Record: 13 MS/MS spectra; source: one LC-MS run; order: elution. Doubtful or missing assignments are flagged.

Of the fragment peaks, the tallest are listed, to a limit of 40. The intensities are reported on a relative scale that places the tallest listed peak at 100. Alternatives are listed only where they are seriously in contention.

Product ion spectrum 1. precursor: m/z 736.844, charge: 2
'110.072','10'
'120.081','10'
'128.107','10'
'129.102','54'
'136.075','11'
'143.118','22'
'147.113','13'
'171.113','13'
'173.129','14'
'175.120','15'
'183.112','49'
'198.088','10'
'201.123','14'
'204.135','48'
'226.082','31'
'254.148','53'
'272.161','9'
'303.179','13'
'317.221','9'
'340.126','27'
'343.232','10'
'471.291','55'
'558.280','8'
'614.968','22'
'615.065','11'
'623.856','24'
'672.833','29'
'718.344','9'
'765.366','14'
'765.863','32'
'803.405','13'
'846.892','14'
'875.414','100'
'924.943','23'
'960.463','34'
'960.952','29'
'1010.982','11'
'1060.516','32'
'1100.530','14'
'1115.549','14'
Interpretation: QNDPTNSMNPGIGK
Certainty: probable
Elemental formula: C59H97N19O23S
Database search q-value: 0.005
Matched peaks: 129.102 [y1-18] | 147.113 [y1] | 204.135 [y2] | 226.082 [b2-17] | 317.221 [y3] | 340.126 [b3-18] | 471.291 [y5] | 558.280 [y11^2] | 803.405 [y8] | 1115.549 [y11]

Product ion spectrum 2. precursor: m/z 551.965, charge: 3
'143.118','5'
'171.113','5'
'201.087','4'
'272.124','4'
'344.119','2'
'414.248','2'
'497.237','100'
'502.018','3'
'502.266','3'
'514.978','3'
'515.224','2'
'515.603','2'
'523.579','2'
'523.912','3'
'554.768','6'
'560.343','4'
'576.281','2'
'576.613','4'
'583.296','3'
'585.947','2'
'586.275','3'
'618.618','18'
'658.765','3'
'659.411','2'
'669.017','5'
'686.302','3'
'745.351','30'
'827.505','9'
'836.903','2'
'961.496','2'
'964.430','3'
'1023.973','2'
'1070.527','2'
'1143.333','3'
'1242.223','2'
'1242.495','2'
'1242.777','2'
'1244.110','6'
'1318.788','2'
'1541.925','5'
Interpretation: VAEAINNDPAVGDKLK
Certainty: probable
Elemental formula: C71H120N20O25
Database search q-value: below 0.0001
Matched peaks: 143.118 [a2] | 171.113 [b2] | 414.248 [y8^2] | 560.343 [y5] | 659.411 [y6] | 827.505 [y8]

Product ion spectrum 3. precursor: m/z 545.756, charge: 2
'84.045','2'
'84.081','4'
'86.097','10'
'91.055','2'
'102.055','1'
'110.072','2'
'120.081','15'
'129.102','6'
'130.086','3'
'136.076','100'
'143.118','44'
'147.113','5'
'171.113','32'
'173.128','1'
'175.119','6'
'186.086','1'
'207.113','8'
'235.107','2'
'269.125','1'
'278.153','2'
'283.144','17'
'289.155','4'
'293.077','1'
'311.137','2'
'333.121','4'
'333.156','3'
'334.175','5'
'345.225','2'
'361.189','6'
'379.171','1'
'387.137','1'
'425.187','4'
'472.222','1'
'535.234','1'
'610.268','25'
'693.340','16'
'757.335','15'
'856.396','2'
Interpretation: VAYFGQM(ox)MK
Certainty: probable
Competing matches: VAYFGQMM(ox)K, outside chance
The doubt is over which residue is modified.
Elemental formula: C49H75N11O13S2
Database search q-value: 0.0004
Matched peaks, assuming the first: 84.045 [imm. Q-17] | 84.081 [imm. K-17] | 120.081 [imm. F] | 129.102 [y1-18] | 130.086 [y1-17] | 136.076 [imm. Y] | 143.118 [a2] | 147.113 [y1] | 171.113 [b2] | 186.086 [internal GQ] | 207.113 [internal AY-28] | 235.107 [internal AY] | 278.153 [y2] | 283.144 [internal YF-28] | 311.137 [internal YF] | 333.121 [internal GQM(ox)] | 333.156 [internal FGQ] | 334.175 [b3] | 361.189 [y3-64] | 379.171 [y6^2] | 425.187 [y3] | 535.234 [y4-18] | 610.268 [y5] | 693.340 [y6-64] | 757.335 [y6] | 856.396 [y7-64]

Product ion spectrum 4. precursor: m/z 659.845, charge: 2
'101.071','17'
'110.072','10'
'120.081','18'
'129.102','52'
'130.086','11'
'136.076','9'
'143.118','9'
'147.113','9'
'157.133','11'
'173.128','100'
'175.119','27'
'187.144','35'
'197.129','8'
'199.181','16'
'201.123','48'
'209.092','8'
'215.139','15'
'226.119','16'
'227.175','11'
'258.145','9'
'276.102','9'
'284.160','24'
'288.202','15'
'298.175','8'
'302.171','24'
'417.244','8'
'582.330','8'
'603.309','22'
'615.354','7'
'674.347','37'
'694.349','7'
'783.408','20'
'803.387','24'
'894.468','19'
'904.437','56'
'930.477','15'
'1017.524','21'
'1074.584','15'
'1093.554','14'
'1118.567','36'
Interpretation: TVTLTEAGEELR
Certainty: secure
Elemental formula: C55H95N15O22
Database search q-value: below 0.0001
Matched peaks: 173.128 [a2] | 175.119 [y1] | 187.144 [internal TL-28] | 197.129 [internal TL-18] | 201.123 [b2] | 215.139 [internal TL] | 284.160 [b3-18] | 288.202 [y2] | 302.171 [b3] | 417.244 [y3] | 603.309 [y5] | 674.347 [y6] | 803.387 [y7] | 904.437 [y8] | 1017.524 [y9] | 1118.567 [y10]

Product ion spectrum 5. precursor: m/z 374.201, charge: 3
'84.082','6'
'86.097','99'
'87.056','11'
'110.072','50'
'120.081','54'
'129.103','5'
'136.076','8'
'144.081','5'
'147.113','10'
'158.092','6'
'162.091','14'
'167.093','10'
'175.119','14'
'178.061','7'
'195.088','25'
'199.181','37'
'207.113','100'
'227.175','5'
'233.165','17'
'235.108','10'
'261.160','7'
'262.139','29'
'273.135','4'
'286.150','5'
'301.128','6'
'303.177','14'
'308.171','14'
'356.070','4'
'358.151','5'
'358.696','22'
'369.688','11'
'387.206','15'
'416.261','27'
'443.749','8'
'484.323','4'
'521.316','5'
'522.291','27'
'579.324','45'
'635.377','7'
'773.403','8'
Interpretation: SFLGHYLGAR
Certainty: secure
Elemental formula: C52H77N15O13
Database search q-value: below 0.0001
Matched peaks: 86.097 [imm. L/I] | 110.072 [imm. H] | 120.081 [imm. F] | 136.076 [imm. Y] | 158.092 [y1-17] | 167.093 [internal GH-28] | 175.119 [y1] | 195.088 [internal GH] | 207.113 [a2] | 233.165 [internal FL-28] | 235.108 [b2] | 261.160 [internal FL] | 273.135 [internal HY-28] | 286.150 [y3-17] | 301.128 [internal HY] | 303.177 [y3] | 308.171 [internal LGH] | 358.151 [internal GHY] | 358.696 [y6^2] | 387.206 [y7^2] | 416.261 [y4] | 443.749 [y8^2] | 579.324 [y5] | 773.403 [y7]

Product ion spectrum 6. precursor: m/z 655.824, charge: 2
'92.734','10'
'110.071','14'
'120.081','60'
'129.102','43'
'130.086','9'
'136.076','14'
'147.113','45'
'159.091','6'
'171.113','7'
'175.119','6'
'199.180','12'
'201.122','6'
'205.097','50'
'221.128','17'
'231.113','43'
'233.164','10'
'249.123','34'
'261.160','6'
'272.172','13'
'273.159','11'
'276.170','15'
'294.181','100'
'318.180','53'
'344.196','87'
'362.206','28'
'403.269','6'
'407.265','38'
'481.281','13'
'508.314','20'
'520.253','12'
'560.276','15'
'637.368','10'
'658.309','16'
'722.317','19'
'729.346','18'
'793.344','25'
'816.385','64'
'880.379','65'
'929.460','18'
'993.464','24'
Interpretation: FGLLSASDM(ox)TPR
Certainty: secure
Elemental formula: C56H91N15O19S
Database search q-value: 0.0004
Matched peaks: 120.081 [imm. F] | 175.119 [y1] | 205.097 [b2] | 272.172 [y2] | 318.180 [b3] | 520.253 [y4] | 658.309 [y6-64] | 722.317 [y6] | 729.346 [y7-64] | 793.344 [y7] | 816.385 [y8-64] | 880.379 [y8] | 929.460 [y9-64] | 993.464 [y9]

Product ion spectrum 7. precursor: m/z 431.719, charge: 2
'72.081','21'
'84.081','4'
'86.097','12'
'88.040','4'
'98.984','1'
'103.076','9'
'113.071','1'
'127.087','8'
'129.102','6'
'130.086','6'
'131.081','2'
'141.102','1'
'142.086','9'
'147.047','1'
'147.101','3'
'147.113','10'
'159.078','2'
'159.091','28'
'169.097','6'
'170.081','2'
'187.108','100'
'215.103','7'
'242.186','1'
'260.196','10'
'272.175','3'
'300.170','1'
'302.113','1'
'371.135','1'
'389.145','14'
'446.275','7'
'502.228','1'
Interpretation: DVSDWLK
Certainty: uncertain
Matched peaks: 72.081 [imm. V] | 84.081 [imm. K-17] | 86.097 [imm. L/I] | 88.040 [a1] | 129.102 [y1-18] | 130.086 [y1-17] | 147.113 [y1] | 159.091 [imm. W] | 187.108 [a2] | 215.103 [b2] | 242.186 [y2-18] | 260.196 [y2] | 272.175 [internal WL-28] | 300.170 [internal WL] | 302.113 [internal DW] | 371.135 [internal SDW-18] | 389.145 [internal SDW] | 446.275 [y3] | 502.228 [internal SDWL]

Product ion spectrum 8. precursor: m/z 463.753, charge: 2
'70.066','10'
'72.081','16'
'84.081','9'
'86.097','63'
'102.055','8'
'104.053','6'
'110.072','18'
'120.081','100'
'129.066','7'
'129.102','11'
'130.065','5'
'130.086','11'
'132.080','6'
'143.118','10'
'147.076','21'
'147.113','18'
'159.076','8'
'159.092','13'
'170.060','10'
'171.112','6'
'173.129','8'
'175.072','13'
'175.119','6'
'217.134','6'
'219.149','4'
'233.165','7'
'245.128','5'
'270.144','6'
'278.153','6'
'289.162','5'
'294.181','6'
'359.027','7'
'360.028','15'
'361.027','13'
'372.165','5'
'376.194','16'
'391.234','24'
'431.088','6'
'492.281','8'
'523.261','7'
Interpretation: SSLFTPFK
Certainty: secure
Elemental formula: C45H67N9O12
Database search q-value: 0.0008
Matched peaks: 70.066 [imm. P] | 84.081 [imm. K-17] | 86.097 [imm. L/I] | 120.081 [imm. F] | 129.102 [y1-18] | 130.086 [y1-17] | 147.076 [a2] | 147.113 [y1] | 175.072 [b2] | 217.134 [internal PF-28] | 245.128 [internal PF] | 270.144 [b3-18] | 294.181 [y2] | 391.234 [y3] | 492.281 [y4]
Looks chimeric with: YAHVTFFFSGGR (3+), giving 175.119 [y1] | 289.162 [y3] | 372.165 [b3] | 376.194 [y4] | 523.261 [y5]

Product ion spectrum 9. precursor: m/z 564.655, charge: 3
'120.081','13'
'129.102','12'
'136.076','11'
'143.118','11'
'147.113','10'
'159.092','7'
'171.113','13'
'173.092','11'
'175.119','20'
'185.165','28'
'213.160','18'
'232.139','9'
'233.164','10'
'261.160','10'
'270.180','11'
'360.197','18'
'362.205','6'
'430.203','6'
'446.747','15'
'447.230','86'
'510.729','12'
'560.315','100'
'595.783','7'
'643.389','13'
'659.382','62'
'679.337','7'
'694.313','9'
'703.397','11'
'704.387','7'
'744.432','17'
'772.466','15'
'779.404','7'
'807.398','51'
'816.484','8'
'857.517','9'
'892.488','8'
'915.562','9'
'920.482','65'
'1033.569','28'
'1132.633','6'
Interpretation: IGELHEGALLVLSQGR
Certainty: secure
Elemental formula: C74H126N22O23
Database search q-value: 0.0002
Matched peaks: 143.118 [a2] | 171.113 [b2] | 175.119 [y1] | 185.165 [internal LV-28] | 213.160 [internal LV] | 232.139 [y2] | 360.197 [y3] | 430.203 [y4-17] | 447.230 [y4] | 560.315 [y5] | 659.382 [y6] | 679.337 [b6] | 772.466 [y7] | 779.404 [a8] | 807.398 [b8] | 892.488 [a9] | 920.482 [b9] | 1033.569 [b10] | 1132.633 [b11]

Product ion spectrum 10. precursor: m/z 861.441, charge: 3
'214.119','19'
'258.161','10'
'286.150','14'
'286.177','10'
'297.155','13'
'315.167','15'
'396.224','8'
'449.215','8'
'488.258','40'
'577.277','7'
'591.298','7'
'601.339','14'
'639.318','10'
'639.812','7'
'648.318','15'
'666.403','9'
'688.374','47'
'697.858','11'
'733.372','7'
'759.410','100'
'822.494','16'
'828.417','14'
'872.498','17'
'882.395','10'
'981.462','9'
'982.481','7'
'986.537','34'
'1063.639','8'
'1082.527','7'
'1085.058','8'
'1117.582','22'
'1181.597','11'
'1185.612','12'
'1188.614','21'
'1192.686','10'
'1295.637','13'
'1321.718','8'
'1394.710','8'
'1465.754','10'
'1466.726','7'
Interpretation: VNTVEERPGGAANVAMNIASLGANAR
Certainty: secure
Elemental formula: C106H180N36O37S
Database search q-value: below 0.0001
Matched peaks: 214.119 [b2] | 286.150 [internal ER] | 297.155 [b3-18] | 315.167 [b3] | 396.224 [b4-18] | 488.258 [y5] | 591.298 [b12^2] | 601.339 [y6] | 639.318 [b13-18^2] | 639.812 [b13-17^2] | 648.318 [b13^2] | 688.374 [y7] | 697.858 [b14^2] | 733.372 [b15^2] | 759.410 [y8] | 828.417 [b7] | 872.498 [y9] | 986.537 [y10] | 1085.058 [y22^2] | 1117.582 [y11] | 1181.597 [b12] | 1188.614 [y12] | 1295.637 [b13] | 1394.710 [b14] | 1465.754 [b15]

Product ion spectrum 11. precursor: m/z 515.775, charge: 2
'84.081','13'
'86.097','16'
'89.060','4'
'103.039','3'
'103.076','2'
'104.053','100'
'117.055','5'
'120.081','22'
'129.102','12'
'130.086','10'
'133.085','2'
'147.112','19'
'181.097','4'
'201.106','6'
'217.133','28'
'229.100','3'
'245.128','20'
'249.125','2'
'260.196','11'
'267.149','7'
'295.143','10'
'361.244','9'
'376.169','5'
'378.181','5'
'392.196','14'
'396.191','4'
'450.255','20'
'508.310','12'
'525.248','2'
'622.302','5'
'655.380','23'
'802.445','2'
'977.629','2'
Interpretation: MPFFFTLK
Certainty: secure
Elemental formula: C53H75N9O10S
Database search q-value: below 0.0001
Matched peaks: 84.081 [imm. K-17] | 86.097 [imm. L/I] | 104.053 [imm. M] | 120.081 [imm. F] | 129.102 [y1-18] | 130.086 [y1-17] | 147.112 [y1] | 201.106 [a2] | 217.133 [internal PF-28] | 229.100 [b2] | 245.128 [internal PF] | 249.125 [internal FT] | 260.196 [y2] | 267.149 [internal FF-28] | 295.143 [internal FF] | 361.244 [y3] | 376.169 [b3] | 378.181 [internal FFT-18] | 392.196 [internal PFF] | 396.191 [internal FFT] | 450.255 [y7^2] | 508.310 [y4] | 655.380 [y5] | 802.445 [y6]

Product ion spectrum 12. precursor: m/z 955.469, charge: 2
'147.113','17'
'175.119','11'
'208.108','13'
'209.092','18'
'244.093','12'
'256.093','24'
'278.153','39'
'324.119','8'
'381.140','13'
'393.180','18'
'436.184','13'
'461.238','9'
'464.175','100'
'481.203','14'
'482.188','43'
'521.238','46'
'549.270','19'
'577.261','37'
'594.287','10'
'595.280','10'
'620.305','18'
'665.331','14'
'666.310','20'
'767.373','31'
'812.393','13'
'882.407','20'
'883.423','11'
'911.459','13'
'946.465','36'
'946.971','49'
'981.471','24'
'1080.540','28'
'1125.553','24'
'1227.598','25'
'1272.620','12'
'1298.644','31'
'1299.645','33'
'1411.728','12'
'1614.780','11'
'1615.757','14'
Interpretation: QPDGTIAFVVDFVGADMK
Certainty: secure
Elemental formula: C86H132N20O27S
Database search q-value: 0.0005
Matched peaks: 147.113 [y1] | 208.108 [b2-18] | 209.092 [b2-17] | 244.093 [internal GAD] | 278.153 [y2] | 324.119 [b3-17] | 381.140 [b4-17] | 393.180 [y3] | 461.238 [internal FVVD] | 481.203 [b5-18] | 482.188 [b5-17] | 521.238 [y5] | 594.287 [b6-18] | 620.305 [y6] | 665.331 [b7-18] | 666.310 [b7-17] | 767.373 [y7] | 812.393 [b8-18] | 882.407 [y8] | 911.459 [b9-18] | 946.465 [p-18^2] | 946.971 [p-18^2 isotope] | 981.471 [y9] | 1080.540 [y10] | 1125.553 [b11-18] | 1227.598 [y11] | 1272.620 [b12-18] | 1298.644 [y12] | 1299.645 [y12 isotope] | 1411.728 [y13] | 1614.780 [b16-18] | 1615.757 [b16-17]

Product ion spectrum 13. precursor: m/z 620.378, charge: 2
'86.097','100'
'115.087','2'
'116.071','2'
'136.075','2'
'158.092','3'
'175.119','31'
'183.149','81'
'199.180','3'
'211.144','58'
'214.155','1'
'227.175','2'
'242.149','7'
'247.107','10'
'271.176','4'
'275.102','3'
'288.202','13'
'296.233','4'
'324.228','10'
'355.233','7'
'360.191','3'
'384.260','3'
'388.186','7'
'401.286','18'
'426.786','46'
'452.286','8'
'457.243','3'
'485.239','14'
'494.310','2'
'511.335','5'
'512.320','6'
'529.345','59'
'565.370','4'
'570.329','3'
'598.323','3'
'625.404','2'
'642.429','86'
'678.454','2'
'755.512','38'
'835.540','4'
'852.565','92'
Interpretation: (pyro)-QYLPLIQLLR
Certainty: secure
Elemental formula: C60H98N14O14
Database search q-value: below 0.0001
Matched peaks: 86.097 [imm. L/I] | 136.075 [imm. Y] | 158.092 [y1-17] | 175.119 [y1] | 183.149 [internal LP-28] | 199.180 [internal LI-28] | 211.144 [internal LP] | 214.155 [internal IQ-28] | 227.175 [internal LI] | 242.149 [internal IQ] | 247.107 [a2] | 271.176 [y2-17] | 275.102 [b2] | 288.202 [y2] | 324.228 [internal LPL] | 355.233 [internal LIQ] | 360.191 [a3] | 384.260 [y3-17] | 388.186 [b3] | 401.286 [y3] | 426.786 [y7^2] | 452.286 [internal PLIQ] | 457.243 [a4] | 485.239 [b4] | 511.335 [y4-18] | 512.320 [y4-17] | 529.345 [y4] | 565.370 [internal PLIQL] | 570.329 [a5] | 598.323 [b5] | 625.404 [y5-17] | 642.429 [y5] | 678.454 [internal PLIQLL] | 755.512 [y6] | 835.540 [y7-17] | 852.565 [y7]

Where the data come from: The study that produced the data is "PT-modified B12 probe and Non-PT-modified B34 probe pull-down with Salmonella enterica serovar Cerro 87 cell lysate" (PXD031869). Taxonomy: Salmonella enterica subsp. enterica serovar Cerro. Conditions of this sample: strain: Cerro 87; material: cell lysate pull-down; medium: LB; treatment: PT-modified DNA probe B12 pull-down. Digestion: trypsin. Spectra were acquired on Q Exactive.